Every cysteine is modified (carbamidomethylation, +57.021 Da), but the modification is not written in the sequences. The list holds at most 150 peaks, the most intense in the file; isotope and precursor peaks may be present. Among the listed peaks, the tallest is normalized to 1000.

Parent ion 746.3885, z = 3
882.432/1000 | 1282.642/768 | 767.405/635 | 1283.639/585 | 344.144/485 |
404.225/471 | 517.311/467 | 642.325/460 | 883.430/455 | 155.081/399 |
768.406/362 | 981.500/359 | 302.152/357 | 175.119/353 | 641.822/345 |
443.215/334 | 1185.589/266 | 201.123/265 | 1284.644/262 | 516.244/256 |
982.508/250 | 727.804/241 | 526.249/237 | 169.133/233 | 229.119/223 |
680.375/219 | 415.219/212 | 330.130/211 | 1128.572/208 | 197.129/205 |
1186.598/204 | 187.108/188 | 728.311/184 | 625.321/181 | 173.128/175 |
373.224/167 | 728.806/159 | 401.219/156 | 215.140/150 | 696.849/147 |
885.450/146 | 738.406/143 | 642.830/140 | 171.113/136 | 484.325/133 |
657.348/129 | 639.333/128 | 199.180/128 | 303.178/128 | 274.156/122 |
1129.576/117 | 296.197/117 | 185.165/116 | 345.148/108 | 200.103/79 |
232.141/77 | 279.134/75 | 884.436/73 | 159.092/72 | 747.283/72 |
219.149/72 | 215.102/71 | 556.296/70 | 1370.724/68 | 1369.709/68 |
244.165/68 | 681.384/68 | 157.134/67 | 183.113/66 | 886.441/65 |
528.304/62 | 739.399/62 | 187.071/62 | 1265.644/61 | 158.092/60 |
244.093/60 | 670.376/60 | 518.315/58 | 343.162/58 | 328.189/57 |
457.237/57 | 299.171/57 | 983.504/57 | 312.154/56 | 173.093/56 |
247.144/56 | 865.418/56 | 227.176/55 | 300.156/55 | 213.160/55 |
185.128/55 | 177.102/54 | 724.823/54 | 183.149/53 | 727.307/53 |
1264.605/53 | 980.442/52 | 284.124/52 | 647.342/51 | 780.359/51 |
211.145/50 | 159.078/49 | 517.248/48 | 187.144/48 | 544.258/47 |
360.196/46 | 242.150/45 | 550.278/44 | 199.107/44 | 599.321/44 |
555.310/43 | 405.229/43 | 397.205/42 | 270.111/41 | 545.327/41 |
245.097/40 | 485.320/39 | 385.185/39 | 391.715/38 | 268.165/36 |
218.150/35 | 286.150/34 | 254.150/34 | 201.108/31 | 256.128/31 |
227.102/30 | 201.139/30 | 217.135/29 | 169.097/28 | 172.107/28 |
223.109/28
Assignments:
175.119,y1 +R
232.141,y2 +G
303.178,y3 +A
404.225,y4 +T
517.311,y5 +L
680.375,y6 +Y
767.405,y7 +S
882.432,y8 +D
981.500,y9 +V
1128.572,y10 +F
1185.589,y11 +G
1282.642,y12 +P
641.822,y12++
229.119,b2 +LD
344.144,b3 +D
443.215,b4 +V
556.296,b5 +L
657.348,b6 +T
158.092,y1-NH3
286.150,y3-NH3
696.849,y13-H2O++
639.333,b6-H2O
738.406,b7-H2O
201.123,a2
415.219,a4
528.304,a5
155.081,int(PG)
171.113,int(VA)
172.107,int(AQ-CO)
173.093,int(TA)
185.165,int(VL-CO)
187.108,int(DV-CO)
187.144,int(LT-CO)
197.129,int(LT-H2O)
200.103,int(AQ)
213.160,int(VL)
215.102,int(DV)
215.140,int(LT)
219.149,int(FV-CO)
247.144,int(FV)
299.171,int(VAQ)
302.152,int(PGF)
328.189,int(DVL)
330.130,int(DDV)
401.219,int(PGFV)
516.244,int(PGFVD)
345.148,b3 iso1
405.229,y4 iso1
517.248,int(PGFVD) iso1
518.315,y5 iso1
642.325,y12++ iso1
642.830,y12++ iso2
681.384,y6 iso1
768.406,y7 iso1
883.430,y8 iso1
884.436,y8 iso2
982.508,y9 iso1
983.504,y9 iso2
1129.576,y10 iso1
1186.598,y11 iso1
1283.639,y12 iso1
1284.644,y12 iso2
Candidates:
#1 LDDVLTVAQPGFVDSYLTAGR [99%]
Elemental formula: C100H157N25O33; Protein's organism: Ruegeria pomeroyi

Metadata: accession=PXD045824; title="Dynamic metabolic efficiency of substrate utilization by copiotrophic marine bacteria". Species listed for the study: Alteromonas macleodii and Ruegeria pomeroyi DSS-3. Protein cleavage by trypsin. Instrument = Orbitrap Fusion.